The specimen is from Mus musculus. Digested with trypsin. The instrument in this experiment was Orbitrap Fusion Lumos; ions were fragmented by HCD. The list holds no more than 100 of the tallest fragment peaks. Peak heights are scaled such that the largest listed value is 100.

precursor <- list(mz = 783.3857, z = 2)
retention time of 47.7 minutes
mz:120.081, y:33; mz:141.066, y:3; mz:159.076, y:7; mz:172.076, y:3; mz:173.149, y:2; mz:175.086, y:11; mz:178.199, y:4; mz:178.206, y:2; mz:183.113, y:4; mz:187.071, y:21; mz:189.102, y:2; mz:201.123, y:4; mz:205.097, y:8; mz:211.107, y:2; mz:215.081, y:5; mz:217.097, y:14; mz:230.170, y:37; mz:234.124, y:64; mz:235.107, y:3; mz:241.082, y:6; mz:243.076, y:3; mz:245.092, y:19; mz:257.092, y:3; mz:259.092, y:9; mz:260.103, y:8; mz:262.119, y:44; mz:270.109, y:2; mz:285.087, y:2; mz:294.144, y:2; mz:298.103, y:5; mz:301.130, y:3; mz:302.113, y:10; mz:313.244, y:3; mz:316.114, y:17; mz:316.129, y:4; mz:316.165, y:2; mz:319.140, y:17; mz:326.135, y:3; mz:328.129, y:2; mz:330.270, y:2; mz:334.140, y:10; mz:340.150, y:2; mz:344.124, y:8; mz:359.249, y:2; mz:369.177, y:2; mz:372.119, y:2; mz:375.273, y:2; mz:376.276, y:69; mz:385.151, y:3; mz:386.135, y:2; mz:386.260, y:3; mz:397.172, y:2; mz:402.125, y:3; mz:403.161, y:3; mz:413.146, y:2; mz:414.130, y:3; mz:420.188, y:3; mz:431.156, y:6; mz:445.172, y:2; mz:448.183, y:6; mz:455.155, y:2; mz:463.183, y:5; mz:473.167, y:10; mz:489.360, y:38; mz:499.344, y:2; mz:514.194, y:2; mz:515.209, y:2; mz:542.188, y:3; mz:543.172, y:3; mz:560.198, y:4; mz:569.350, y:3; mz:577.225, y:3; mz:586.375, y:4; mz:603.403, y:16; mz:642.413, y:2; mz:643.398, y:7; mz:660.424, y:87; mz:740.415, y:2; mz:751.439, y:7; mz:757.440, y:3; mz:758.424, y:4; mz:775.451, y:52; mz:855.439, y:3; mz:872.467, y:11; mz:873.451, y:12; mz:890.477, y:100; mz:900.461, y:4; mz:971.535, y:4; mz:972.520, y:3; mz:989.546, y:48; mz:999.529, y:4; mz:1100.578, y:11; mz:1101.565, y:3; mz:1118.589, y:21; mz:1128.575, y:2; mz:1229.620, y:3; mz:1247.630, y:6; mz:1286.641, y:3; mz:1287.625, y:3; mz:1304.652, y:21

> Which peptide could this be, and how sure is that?
* NFGEEVDDGNLK[TMT6plex] [99%]

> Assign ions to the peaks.
y6	890.477
y4	660.424
y1	376.276
a2	234.124
y5	775.451
y7	989.546
b2	262.119
y2	489.360
whole tag	230.170
immonium F	120.081
y10	1304.652
y8	1118.589
internal GE	187.071
b2-NH3	245.092
b3	319.140
internal GEE	316.114
y3	603.403
y6-NH3	873.451
y8-H2O	1100.578
y6-H2O	872.467
b3-NH3	302.113
internal FGE	334.140
internal EE	259.092
internal FG	205.097
y4-NH3	643.398
internal GE-CO	159.076
b4-NH3	431.156
y9	1247.630
b4	448.183
internal EE-H2O	241.082
internal GEE-H2O	298.103
internal FGEE	463.183
y3-NH3	586.375
y5-NH3	758.424
y7-H2O	971.535
b5-NH3	560.198
internal FGE-H2O	316.129
y7-NH3	972.520
a4	420.188
y10-H2O	1286.641
internal DDGN	402.125
y5-H2O	757.440
y8-NH3	1101.565
y10-NH3	1287.625
y9-H2O	1229.620
b5	577.225
b3-H2O	301.130
y4-H2O	642.413
y1-NH3	359.249

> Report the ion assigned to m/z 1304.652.
Identity of m/z 1304.652: y10 - the last 10 residues (GEEVDDGNLK), charge 1+.

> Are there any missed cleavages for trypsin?
None were missed.

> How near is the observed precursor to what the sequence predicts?
The computed m/z is 783.3859; the error is therefore -0.2 ppm.